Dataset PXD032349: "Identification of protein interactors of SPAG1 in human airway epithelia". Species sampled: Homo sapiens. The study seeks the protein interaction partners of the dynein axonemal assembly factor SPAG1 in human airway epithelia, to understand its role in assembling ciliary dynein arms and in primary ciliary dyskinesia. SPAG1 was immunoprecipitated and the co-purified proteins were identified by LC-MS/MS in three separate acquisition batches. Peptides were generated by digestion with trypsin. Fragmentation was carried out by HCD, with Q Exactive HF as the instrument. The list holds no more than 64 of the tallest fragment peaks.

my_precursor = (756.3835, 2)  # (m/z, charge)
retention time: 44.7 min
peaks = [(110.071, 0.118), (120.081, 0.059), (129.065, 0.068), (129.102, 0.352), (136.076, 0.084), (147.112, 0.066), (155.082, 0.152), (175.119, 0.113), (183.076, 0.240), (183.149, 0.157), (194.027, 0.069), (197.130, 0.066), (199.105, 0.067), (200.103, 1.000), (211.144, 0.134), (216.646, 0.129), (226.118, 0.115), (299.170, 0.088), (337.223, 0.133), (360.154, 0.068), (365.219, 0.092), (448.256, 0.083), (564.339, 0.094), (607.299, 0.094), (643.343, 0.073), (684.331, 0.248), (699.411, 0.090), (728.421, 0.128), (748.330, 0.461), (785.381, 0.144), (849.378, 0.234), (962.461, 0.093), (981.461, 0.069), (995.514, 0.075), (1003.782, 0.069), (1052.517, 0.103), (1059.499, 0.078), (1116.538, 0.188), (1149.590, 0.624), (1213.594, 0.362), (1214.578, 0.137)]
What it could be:
1) AQVPGPLTPEM(ox)EAR - high
Elemental formula: C64H106N18O22S
Calculated mass: 1510.7450 Da
Backbone bonds with an ion: 7 of 13
From protein: tRNA endonuclease ANKZF1 (ANKZF1, Q9H8Y5)
Location: 600-613
Order not shown by the fragments: A1-Q2, G5-P6, P9-A13
Fragment matches:
b2 200.103
y11-64 1149.590
y6 748.330
y11 1213.594
y6-64 684.331
b2-17 183.076
y7 849.378
y10 1116.538
int(PL-28) 183.149
int(PG) 155.082
y7-64 785.381
int(PL) 211.144
y1 175.119
y11^2 607.299
y8 962.461
int(PGPL) 365.219
b3 299.170
y9-64 995.514
int(VP) 197.130